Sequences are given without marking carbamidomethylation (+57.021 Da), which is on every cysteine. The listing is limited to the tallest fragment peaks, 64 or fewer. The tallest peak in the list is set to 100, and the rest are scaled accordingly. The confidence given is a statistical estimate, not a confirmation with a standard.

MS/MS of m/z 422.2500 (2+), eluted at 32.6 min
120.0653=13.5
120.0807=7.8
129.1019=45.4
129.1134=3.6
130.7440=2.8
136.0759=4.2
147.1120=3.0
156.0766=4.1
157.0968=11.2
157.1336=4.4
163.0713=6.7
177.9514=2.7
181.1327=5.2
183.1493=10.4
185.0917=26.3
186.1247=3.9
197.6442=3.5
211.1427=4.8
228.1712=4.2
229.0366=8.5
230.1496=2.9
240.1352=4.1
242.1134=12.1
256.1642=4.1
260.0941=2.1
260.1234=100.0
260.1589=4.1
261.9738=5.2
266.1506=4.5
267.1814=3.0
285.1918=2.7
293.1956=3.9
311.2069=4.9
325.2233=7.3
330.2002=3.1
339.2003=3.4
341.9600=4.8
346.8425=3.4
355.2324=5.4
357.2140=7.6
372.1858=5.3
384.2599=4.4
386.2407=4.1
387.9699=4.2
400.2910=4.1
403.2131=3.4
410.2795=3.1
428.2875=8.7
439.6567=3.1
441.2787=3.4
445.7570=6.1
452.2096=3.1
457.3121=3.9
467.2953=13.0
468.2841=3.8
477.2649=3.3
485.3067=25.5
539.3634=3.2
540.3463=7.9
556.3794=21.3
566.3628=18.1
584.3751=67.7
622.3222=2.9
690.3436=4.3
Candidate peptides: {"KTVVGVPSG": "99%"}
Modifications: none
Elemental formula: C37H66N10O12
Precursor mass error: -0.9 ppm
Explained intensity: 67%
Cleavages seen: 5 of 8
Protein: Zinc finger C2HC domain-containing protein 1A (ZC2HC1A, Q96GY0)
Position in protein: 198-206
Residues whose order the peaks leave open: K1-T2, S8-G9
Peak assignments:
120.0653=13.5 = ?
120.0807=7.8 = ?
129.1019=45.4 = int(VG-CO)
129.1134=3.6 = ?
130.7440=2.8 = ?
136.0759=4.2 = ?
147.1120=3.0 = ?
156.0766=4.1 = ?
157.0968=11.2 = int(VG)
157.1336=4.4 = ?
163.0713=6.7 = y2
177.9514=2.7 = ?
181.1327=5.2 = ?
183.1493=10.4 = ?
185.0917=26.3 = int(PS)
186.1247=3.9 = ?
197.6442=3.5 = ?
211.1427=4.8 = ?
228.1712=4.2 = ?
229.0366=8.5 = ?
230.1496=2.9 = b2
240.1352=4.1 = ?
242.1134=12.1 = y3-H2O
256.1642=4.1 = int(VVG)
260.0941=2.1 = ?
260.1234=100.0 = y3
260.1589=4.1 = ?
261.9738=5.2 = ?
266.1506=4.5 = ?
267.1814=3.0 = ?
285.1918=2.7 = ?
293.1956=3.9 = ?
311.2069=4.9 = b3-H2O
325.2233=7.3 = ?
330.2002=3.1 = ?
339.2003=3.4 = ?
341.9600=4.8 = ?
346.8425=3.4 = ?
355.2324=5.4 = int(VVGV)
357.2140=7.6 = int(TVVG)
372.1858=5.3 = ?
384.2599=4.4 = ?
386.2407=4.1 = ?
387.9699=4.2 = ?
400.2910=4.1 = a4
403.2131=3.4 = ?
410.2795=3.1 = b4-H2O
428.2875=8.7 = b4
439.6567=3.1 = ?
441.2787=3.4 = ?
445.7570=6.1 = ?
452.2096=3.1 = ?
457.3121=3.9 = a5
467.2953=13.0 = b5-H2O
468.2841=3.8 = b5-NH3
477.2649=3.3 = ?
485.3067=25.5 = b5
539.3634=3.2 = ?
540.3463=7.9 = ?
556.3794=21.3 = a6
566.3628=18.1 = b6-H2O
584.3751=67.7 = b6
622.3222=2.9 = ?
690.3436=4.3 = ?

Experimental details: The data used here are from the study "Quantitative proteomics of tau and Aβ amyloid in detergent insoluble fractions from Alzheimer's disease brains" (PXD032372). The sample material stems from Homo sapiens. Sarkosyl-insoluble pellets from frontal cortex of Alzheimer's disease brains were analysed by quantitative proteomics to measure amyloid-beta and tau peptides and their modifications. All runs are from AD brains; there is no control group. Sample details: material: frontal cortex; clinical group: Alzheimer's disease. Enzymatic digestion was performed using Lys-N. The measurements used Orbitrap Eclipse as the mass spectrometer and HCD for fragmentation.